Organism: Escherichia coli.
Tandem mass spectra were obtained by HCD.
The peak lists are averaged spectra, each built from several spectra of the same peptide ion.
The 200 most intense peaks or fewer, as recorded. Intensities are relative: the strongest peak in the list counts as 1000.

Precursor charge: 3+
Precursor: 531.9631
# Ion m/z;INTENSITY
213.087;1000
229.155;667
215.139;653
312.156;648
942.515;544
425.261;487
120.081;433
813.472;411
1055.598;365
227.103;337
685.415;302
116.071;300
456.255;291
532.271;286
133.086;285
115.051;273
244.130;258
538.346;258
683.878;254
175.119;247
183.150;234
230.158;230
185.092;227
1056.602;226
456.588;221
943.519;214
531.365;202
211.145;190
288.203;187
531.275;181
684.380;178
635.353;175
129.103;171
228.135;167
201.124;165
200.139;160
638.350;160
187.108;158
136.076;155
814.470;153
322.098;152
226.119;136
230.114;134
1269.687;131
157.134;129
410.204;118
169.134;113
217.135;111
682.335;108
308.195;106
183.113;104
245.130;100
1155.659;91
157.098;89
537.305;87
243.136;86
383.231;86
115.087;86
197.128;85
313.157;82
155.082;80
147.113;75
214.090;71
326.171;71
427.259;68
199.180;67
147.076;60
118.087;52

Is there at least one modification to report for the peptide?
Yes, it is modified: carbamylation on the N-terminus.

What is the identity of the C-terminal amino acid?
R (arginine).

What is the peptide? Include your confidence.
[Carbamyl]-ALPDVLEQFIHLR
Probability: 99%

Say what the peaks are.
312.156 is internal-PDV, 942.515 is y7+, 425.261 is y3+, 120.081 is Imm-F, 813.472 is y6+, 1055.598 is y8+, 685.415 is y5+, 456.255 is y11+++, 115.051 is b1+, 538.346 is y4+, 683.878 is y11++, 175.119 is y1+, 1056.602 is y8+ isotope, 456.588 is y11+++ isotope, 943.519 is y7+ isotope, 288.203 is y2+, 684.380 is y11++ isotope, 635.353 is y10++, 228.135 is b2+, 200.139 is a2+, 814.470 is y6+ isotope, 1269.687 is y10+, 682.335 is internal-PDVLEQ, 313.157 is internal-PDV isotope, 326.171 is internal-LPD